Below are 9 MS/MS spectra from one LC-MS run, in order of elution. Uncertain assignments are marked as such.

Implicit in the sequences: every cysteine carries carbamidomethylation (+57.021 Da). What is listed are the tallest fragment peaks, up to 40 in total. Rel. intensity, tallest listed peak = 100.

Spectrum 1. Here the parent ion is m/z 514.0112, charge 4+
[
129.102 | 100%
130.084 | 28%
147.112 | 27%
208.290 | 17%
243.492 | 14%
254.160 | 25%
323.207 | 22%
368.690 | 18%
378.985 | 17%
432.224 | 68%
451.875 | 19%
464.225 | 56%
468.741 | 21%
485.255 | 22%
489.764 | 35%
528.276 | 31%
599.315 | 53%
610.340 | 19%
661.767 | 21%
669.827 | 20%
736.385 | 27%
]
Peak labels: 147.112: y1 | 528.276: b4 | 599.315: b5 | 368.690: b6++ | 129.102: y1-H2O | 130.084: y1-NH3 | 610.340: y11-H3PO4++ | 323.207: internal PPK
Peptide call: RLEEAHQAEKPQS(ph)PPKK [90%]
PTMs: phosphorylation on S13 | Error: +0.2 ppm | Explained intensity: 45% | Protein match: Protein Jumonji (JARID2, Q92833) | Taxon: Homo sapiens

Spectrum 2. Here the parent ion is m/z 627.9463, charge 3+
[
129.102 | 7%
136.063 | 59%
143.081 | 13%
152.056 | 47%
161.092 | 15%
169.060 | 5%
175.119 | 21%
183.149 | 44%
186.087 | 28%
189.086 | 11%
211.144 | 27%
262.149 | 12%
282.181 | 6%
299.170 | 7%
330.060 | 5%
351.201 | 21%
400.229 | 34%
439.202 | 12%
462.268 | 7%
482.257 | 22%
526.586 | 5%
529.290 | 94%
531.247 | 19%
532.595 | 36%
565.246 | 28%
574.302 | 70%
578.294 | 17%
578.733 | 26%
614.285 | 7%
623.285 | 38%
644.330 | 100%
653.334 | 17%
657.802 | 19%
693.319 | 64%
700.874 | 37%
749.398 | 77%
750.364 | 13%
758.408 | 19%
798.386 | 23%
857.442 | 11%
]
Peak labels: 175.119: y1 | 400.229: y3 | 439.202: y7++ | 531.247: y9++ | 623.285: y11++ | 189.086: b2 | 482.257: y9-H3PO4++ | 574.302: y11-H3PO4++ | 614.285: y11-H2O++ | 657.802: y12-H3PO4++ | 693.319: y13-H3PO4++ | 798.386: y15-H3PO4++ | 161.092: a2 | 282.181: internal PLA
Peptide call: STPLAS(ph)PSPSPGRS(ph)PQR [90%] or STPLAS(ph)PSPS(ph)PGRSPQR [10%]
Positional isomers that this scan does not fully resolve.
PTMs: phosphorylation on S6 and phosphorylation on S14 | Error: -0.7 ppm | Explained intensity: 32% | Protein match: Protein ELYS (AHCTF1, Q8WYP5) | Taxon: Homo sapiens

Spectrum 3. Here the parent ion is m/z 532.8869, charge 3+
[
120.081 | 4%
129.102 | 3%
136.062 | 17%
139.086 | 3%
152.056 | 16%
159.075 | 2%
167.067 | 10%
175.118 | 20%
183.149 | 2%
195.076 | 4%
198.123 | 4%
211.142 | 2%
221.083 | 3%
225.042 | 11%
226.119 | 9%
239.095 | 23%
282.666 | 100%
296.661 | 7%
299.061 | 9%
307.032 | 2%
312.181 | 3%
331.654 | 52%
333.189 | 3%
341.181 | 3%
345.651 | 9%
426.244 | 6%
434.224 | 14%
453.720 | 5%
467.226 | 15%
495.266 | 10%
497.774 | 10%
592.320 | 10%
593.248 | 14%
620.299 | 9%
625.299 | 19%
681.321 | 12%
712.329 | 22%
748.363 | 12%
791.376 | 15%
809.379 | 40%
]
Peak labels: 175.118: y1 | 467.226: y3 | 625.299: y5 | 712.329: y6 | 809.379: y7 | 453.720: y8++ | 791.376: y7-H2O | 426.244: b4-H3PO4 | 593.248: b5-H3PO4 | 345.651: b6-H3PO4++
Peptide call: RSS(ph)LS(ph)PPSSAYER [50%] or RS(ph)SLS(ph)PPSSAYER [45%]
Positional isomers that this scan does not fully resolve.
Protein match: Histone-lysine N-methyltransferase SETD2 (SETD2, Q9BYW2) | Taxon: Homo sapiens

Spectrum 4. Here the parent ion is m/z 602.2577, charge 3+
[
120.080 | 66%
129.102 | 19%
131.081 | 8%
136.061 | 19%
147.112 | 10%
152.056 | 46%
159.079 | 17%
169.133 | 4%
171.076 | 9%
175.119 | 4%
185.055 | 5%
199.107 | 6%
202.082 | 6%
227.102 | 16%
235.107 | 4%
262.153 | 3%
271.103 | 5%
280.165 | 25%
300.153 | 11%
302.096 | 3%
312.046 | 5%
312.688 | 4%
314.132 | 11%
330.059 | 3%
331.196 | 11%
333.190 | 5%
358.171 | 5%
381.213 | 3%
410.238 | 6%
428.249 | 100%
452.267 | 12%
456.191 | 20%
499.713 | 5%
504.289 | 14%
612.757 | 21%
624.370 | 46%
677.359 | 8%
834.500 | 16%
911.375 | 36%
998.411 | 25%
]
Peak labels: 147.112: y1 | 333.190: y2 | 911.375: y6 | 456.191: y6++ | 998.411: y7 | 499.713: y7++ | 612.757: y9++ | 159.079: b2 | 129.102: y1-H2O | 131.081: a2 | 314.132: internal SPE | 120.080: F immonium
Peptide call: TGFSTSPESPY(ph)THWK [90%]
PTMs: phosphorylation on Y11 | Error: +0.4 ppm | Explained intensity: 38% | Protein match: Protein arginine N-methyltransferase 1 (PRMT1, Q99873) | Taxon: Homo sapiens

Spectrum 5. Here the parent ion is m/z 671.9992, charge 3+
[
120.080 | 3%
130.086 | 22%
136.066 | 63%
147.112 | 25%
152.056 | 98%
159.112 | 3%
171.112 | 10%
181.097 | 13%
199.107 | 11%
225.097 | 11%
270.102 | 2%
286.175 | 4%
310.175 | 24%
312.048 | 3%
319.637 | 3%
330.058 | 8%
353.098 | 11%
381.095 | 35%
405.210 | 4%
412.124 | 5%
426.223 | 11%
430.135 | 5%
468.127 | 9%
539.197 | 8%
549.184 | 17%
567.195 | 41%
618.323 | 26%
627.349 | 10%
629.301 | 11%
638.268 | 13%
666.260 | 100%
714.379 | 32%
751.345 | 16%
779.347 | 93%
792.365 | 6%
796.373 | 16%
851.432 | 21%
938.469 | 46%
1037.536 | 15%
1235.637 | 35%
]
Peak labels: 147.112: y1 | 310.175: y2 | 627.349: y5 | 714.379: y6 | 851.432: y7 | 426.223: y7++ | 938.469: y8 | 1037.536: y9 | 1235.637: y11 | 618.323: y11++ | 381.095: b2 | 468.127: b3 | 567.195: b4 | 666.260: b5 | 779.347: b6 | 796.373: b14++ | 130.086: y1-NH3 | 549.184: b4-H2O | 353.098: a2 | 539.197: a4 | 638.268: a5 | 171.112: internal PT-CO | 181.097: internal PT-H2O | 199.107: internal PT | 225.097: internal SH | 286.175: internal SVV | 405.210: internal SGFL | 412.124: internal Y(ph)SV-H2O | 430.135: internal Y(ph)SV | 120.080: F immonium
Peptide call: HY(ph)SVVLPTVSHSGFLYK [99%]
PTMs: phosphorylation on Y2 | Error: -0.2 ppm | Explained intensity: 76% | Protein match: Arf-GAP with Rho-GAP domain, ANK repeat and PH domain-containing protein 1 (ARAP1, Q96P48) | Taxon: Homo sapiens

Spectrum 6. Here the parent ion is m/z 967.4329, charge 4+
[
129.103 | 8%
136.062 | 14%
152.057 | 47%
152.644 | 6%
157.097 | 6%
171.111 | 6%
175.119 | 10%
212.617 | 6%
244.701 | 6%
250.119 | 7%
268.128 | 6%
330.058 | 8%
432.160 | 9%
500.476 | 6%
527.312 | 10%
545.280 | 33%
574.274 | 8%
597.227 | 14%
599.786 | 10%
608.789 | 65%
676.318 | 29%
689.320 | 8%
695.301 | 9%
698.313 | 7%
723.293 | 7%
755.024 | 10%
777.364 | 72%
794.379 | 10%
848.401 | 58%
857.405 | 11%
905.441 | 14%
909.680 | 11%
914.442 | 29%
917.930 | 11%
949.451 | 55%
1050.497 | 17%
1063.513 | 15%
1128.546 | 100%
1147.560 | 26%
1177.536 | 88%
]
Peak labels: 175.119: y1 | 545.280: y5 | 676.318: y6 | 777.364: y7 | 848.401: y8 | 949.451: y9 | 1050.497: y10 | 1147.560: y11 | 574.274: y11++ | 597.227: b11++ | 695.301: b13++ | 608.789: y12-H3PO4++ | 432.160: b4-H3PO4 | 723.293: b7-H3PO4 | 857.405: b17-H3PO4++ | 914.442: b18-H3PO4++
Peptide call: (pyro)-QHS(ph)NPGHAGPFPVVSVHNTTINPTS(ph)PTTATMANANR [75%] or (pyro)-QHSNPGHAGPFPVVS(ph)VHNTTINPTS(ph)PTTATMANANR [5%]
Positional isomers that this scan does not fully resolve.

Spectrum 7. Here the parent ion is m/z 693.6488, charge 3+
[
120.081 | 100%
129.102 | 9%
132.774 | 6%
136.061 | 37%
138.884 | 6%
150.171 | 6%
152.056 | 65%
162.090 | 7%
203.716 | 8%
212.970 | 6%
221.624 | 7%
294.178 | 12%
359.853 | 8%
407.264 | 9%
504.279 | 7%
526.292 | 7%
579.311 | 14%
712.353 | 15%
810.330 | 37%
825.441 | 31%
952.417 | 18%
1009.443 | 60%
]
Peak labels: 294.178: y2 | 407.264: y3 | 579.311: y5 | 952.417: y8 | 1009.443: y9 | 810.330: b7 | 129.102: y1-H2O | 504.279: y4-H2O | 526.292: b5-H3PO4 | 712.353: b7-H3PO4 | 825.441: b8-H3PO4 | 120.081: F immonium
Peptide call: KVQS(ph)TADIFGDEEGDLFK [60%] or KVQST(ph)ADIFGDEEGDLFK [30%]
Positional isomers that this scan does not fully resolve.

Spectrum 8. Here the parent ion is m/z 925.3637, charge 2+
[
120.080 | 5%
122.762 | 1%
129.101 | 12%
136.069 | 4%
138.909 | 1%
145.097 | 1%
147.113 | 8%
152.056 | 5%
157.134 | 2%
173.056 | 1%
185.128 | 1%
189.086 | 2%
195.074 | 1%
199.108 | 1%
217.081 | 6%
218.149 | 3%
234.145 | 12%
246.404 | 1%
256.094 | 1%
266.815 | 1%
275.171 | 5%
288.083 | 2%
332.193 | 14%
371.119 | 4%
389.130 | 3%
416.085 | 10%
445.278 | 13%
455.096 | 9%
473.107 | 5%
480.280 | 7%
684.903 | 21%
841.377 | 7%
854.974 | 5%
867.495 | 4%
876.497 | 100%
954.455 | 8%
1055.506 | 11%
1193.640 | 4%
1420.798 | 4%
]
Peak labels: 147.113: y1 | 234.145: y2 | 480.280: y4 | 841.377: y7 | 954.455: y8 | 1055.506: y9 | 217.081: b2 | 389.130: b4 | 129.101: y1-H2O | 256.094: b3-H2O | 371.119: b4-H2O | 189.086: a2 | 288.083: internal DGD | 416.085: internal GDY(ph) | 120.080: F immonium
Peptide call: TDGDY(ph)YTLDDMFVSK [60%] or TDGDYY(ph)TLDDMFVSK [35%]
Positional isomers that this scan does not fully resolve.
Protein match: CWF19-like protein 2 (CWF19L2, Q2TBE0) | Taxon: Homo sapiens

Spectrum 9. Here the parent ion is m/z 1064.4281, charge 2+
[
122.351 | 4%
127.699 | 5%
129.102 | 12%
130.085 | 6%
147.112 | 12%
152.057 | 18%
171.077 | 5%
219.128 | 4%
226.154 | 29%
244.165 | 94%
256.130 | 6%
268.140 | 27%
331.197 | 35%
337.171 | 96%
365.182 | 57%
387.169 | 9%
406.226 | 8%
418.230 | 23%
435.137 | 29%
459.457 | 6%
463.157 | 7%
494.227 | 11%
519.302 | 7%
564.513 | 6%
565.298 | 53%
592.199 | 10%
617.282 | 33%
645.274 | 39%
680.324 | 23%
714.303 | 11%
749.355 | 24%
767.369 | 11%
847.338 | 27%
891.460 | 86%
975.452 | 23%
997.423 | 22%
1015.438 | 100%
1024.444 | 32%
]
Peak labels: 147.112: y1 | 244.165: y2 | 331.197: y3 | 418.230: y4 | 565.298: y5 | 680.324: y6 | 268.140: b2 | 435.137: b3 | 645.274: b5 | 847.338: b7 | 129.102: y1-H2O | 130.085: y1-NH3 | 226.154: y2-H2O | 714.303: b6-H2O | 749.355: b7-H3PO4 | 617.282: a5 | 1015.438: p-H3PO4++
Peptide call: (pyro)-QRS(ph)PLSDY(ph)MNLDFSSPK [95%]
PTMs: cyclisation to pyroglutamate on the N-terminus, phosphorylation on S3 and phosphorylation on Y8 | Error: -0.2 ppm | Explained intensity: 57% | Protein match: Insulin receptor substrate 2 (IRS2, Q9Y4H2) | Taxon: Homo sapiens

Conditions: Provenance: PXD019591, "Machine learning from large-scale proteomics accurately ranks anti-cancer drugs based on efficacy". Material from Homo sapiens was analysed. Proteomic and phosphoproteomic profiling of a panel of AML, esophageal and hepatocellular carcinoma cell lines, each grown in three independent cultures, to train a machine learning model that ranks anti-cancer drugs by efficacy. Runs are basal profiles without drug treatment. Sample conditions: material: cancer cell line. Proteins were proteolysed with trypsin. The measurements were made on Q Exactive Plus.